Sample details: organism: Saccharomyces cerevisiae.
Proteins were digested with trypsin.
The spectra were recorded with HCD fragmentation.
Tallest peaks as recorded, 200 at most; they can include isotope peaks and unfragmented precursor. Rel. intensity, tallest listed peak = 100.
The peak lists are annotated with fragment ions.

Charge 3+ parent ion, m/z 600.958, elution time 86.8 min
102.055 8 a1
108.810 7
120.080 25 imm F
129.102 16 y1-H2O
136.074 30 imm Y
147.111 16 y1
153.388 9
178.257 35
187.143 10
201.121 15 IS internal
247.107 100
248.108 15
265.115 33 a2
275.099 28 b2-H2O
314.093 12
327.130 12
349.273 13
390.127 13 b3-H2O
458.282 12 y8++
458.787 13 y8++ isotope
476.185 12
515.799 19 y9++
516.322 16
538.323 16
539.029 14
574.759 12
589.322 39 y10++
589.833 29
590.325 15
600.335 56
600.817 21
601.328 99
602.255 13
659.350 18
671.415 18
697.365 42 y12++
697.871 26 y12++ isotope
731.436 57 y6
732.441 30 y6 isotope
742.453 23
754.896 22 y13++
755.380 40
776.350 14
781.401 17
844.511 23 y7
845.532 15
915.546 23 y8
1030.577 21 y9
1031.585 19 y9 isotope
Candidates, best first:
1) EYDSEFDAISQQLKK [99%]
Backbone bonds with an ion: 8 of 14 | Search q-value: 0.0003 | Residues the ladder does not order: E1-Y2, S4-E5, S10-K14